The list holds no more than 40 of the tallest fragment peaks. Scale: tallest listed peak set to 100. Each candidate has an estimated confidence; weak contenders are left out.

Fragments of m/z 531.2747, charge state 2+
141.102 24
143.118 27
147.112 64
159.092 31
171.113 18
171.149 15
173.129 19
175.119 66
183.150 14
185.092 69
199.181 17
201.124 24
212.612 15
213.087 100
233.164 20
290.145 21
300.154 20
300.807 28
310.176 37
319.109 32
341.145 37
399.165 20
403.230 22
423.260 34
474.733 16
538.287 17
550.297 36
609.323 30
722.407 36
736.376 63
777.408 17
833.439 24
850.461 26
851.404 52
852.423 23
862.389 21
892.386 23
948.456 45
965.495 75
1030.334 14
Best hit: IPDWFLDR [99%]
Elemental formula: C51H72N12O13; Precursor mass error: +0.6 ppm; Intensity explained: 30%; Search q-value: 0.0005; Organism: Rattus norvegicus; Observed mass: 1060.535 Da; Order not fixed by the main ion series: none
Ions assigned: {"159.092": "immonium W", "175.119": "y1", "183.150": "a2", "290.145": "y2", "399.165": "internal PDW", "403.230": "y3", "474.733": "y7++", "550.297": "y4", "736.376": "y5", "851.404": "y6", "948.456": "y7"}

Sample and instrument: In terms of species, the sample is from Rattus norvegicus. The sample: strain: Sprague-Dawley; material: liver; treatment: none (standard diet alone); dose: 0 mg/kg body weight; medium: standard diet; time: 12 weeks. For digestion, trypsin was used. Run on Q Exactive, fragmented with HCD.